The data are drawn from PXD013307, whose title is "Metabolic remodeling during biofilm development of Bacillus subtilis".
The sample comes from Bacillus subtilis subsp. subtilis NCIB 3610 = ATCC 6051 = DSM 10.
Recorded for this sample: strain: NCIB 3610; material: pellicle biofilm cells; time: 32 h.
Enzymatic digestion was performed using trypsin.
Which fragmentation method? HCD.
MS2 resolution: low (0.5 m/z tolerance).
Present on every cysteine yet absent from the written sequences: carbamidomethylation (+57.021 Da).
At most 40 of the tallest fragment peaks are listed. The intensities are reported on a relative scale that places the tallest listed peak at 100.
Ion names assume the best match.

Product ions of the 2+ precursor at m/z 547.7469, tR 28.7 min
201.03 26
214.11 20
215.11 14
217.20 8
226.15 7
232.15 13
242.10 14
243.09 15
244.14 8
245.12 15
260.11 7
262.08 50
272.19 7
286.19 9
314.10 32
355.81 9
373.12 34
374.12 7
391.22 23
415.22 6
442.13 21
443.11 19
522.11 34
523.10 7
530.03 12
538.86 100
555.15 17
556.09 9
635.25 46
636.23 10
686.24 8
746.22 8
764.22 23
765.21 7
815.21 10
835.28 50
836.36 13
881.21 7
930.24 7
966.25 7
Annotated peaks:
  262.08 y2 +DK
  391.22 y3 +E
  522.11 y4 +M
  635.25 y5 +L
  764.22 y6 +E
  835.28 y7 +A
  966.25 y8 +M
  260.11 b2 +QM
  245.12 y2-NH3
  373.12 y3-H2O
  746.22 y6-H2O
  242.10 b2-H2O
  243.09 b2-NH3
  314.10 b3-NH3
  442.13 b4-H2O
  555.15 b5-H2O
  686.24 b6-H2O
  815.21 b7-H2O
  930.24 b8-H2O
  232.15 a2
  538.86 parent-H2O 2+
  523.10 y4 isotope
  636.23 y5 isotope
  765.21 y6 isotope
  836.36 y7 isotope
Proposed peptides:
#1 QMAELMEDK 99%
Mods: none
Elemental formula: C44H75N11O17S2
Calculated monoisotopic mass: 1093.4784 Da
Error: +0.8 ppm
Cleavages seen: 7 of 8
Protein: Protease synthase and sporulation protein PAI 2 (paiB, P21341)
Position in protein: 194-202
Organism: Bacillus subtilis
Neutral mass: 1093.479 Da
Order not shown by the fragments: D8-K9